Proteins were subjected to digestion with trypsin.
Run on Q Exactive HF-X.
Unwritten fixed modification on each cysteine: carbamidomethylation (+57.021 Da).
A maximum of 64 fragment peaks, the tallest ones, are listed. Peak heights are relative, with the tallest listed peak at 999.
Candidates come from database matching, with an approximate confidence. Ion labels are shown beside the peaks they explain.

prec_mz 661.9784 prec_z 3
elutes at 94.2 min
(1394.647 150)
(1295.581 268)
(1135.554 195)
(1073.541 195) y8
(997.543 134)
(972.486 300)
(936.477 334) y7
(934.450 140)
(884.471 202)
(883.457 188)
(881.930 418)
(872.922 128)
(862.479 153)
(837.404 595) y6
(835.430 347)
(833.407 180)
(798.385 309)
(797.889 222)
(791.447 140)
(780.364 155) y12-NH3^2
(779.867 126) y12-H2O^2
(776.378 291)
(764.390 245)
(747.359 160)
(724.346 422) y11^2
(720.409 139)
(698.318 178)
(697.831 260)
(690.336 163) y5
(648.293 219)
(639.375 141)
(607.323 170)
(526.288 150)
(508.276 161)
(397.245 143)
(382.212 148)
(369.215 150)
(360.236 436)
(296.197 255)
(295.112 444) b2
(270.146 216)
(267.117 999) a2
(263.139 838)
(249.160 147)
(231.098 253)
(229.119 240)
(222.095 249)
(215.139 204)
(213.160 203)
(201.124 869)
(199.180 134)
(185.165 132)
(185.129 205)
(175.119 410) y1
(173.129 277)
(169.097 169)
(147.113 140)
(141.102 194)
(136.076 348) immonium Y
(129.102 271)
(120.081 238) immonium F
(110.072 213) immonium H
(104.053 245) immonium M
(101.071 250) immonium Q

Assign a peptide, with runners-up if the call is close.
MYIEPYNHVFNCIQR, 0.99
Probable co-eluting peptide: ISLVTEIQPATVVCYHATTSDGKR, 4+, precursor 662.34. Ions: b2 201.124, y3 360.236, y7 764.390, y8 835.430, y9 972.486, y10 1135.554, y11 1295.581, y12 1394.647